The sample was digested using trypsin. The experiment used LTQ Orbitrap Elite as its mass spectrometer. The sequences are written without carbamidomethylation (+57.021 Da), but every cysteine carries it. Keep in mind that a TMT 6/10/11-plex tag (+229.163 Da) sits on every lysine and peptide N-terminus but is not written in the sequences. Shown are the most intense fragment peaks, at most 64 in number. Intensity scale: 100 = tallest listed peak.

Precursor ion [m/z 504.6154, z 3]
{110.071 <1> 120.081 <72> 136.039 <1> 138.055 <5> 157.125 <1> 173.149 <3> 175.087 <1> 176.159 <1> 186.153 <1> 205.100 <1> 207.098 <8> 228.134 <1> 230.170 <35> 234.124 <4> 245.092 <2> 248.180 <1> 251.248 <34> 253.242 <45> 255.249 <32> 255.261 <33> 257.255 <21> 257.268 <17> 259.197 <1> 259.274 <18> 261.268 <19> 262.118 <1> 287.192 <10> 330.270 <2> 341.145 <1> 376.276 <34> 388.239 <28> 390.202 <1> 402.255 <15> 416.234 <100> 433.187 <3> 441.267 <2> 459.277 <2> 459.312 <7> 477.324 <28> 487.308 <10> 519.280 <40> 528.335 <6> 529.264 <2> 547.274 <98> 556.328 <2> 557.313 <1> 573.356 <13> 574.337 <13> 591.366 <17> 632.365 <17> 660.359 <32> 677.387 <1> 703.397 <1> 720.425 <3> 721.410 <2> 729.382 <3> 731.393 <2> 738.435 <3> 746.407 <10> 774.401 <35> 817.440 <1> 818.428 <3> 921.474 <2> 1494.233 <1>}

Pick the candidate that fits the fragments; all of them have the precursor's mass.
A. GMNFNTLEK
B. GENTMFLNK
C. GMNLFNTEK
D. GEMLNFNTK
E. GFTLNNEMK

D, i.e. GEMLNFNTK. Matched b and y ions by option: 2 for A, 4 for B, 2 for C, 10 for D and 2 for E.

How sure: near certain
Ions assigned: 120.081 = Imm-F, 228.134 = internal LN, 230.170 = intact tag, 234.124 = internal NF-CO, 259.197 = a1, 262.118 = internal NF, 287.192 = b1, 376.276 = y1, 388.239 = a2, 416.234 = b2, 459.312 = y2-H2O, 477.324 = y2, 519.280 = a3, 529.264 = b3-H2O, 547.274 = b3, 573.356 = y3-H2O, 574.337 = y3-NH3, 591.366 = y3, 632.365 = a4, 660.359 = b4, 720.425 = y4-H2O, 721.410 = y4-NH3, 738.435 = y4, 746.407 = a5, 774.401 = b5, 921.474 = b6